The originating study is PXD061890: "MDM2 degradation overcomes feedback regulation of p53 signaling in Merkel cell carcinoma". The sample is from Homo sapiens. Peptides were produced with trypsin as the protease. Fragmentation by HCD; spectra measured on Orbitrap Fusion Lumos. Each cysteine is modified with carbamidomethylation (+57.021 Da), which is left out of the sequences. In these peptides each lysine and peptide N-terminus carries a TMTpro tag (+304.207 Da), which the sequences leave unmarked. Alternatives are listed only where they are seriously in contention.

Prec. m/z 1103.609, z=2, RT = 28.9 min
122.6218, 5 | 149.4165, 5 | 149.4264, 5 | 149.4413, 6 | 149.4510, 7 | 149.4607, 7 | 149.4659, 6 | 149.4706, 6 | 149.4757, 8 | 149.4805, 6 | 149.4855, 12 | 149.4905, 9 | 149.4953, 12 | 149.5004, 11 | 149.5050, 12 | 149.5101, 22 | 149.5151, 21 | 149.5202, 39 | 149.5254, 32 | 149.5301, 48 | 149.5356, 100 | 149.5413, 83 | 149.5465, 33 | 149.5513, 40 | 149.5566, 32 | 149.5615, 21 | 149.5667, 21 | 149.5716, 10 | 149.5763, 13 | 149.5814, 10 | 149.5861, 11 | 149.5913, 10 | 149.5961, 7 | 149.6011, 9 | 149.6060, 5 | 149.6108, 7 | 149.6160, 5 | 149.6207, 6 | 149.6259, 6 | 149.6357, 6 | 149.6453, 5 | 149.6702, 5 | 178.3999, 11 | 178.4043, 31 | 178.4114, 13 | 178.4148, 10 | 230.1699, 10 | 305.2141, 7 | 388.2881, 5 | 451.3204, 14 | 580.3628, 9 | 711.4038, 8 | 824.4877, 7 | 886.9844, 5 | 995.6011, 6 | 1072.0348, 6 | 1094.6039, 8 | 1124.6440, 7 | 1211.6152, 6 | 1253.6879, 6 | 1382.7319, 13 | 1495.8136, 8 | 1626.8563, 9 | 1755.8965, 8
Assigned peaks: 451.3204 -> y(1) +K; 580.3628 -> y(2) +E; 711.4038 -> y(3) +M; 824.4877 -> y(4) +L; 1211.6152 -> y(7) +EEE; 886.9844 -> y(9)(2+) +KE; 995.6011 -> b(3) +EKE; 1124.6440 -> b(4) +E; 1253.6879 -> b(5) +E; 1382.7319 -> b(6) +E; 1495.8136 -> b(7) +L; 1626.8563 -> b(8) +M; 1755.8965 -> b(9) +E; 1094.6039 -> precursor-H2O(2+); 305.2141 -> whole tag
Matches:
1) EKEEEELMEK	strong
PTMs: only the fixed ones; Elemental formula: C77[13C]21H163N15[15N]6O32S; Theoretical neutral mass: 2205.2020 Da; Share of listed intensity explained: 13%; Bond coverage: 8 of 9; From protein: Protein Red (IK, Q13123); Position in protein: 182-191; Protein's organism: Homo sapiens; Order not shown by the fragments: K2-E3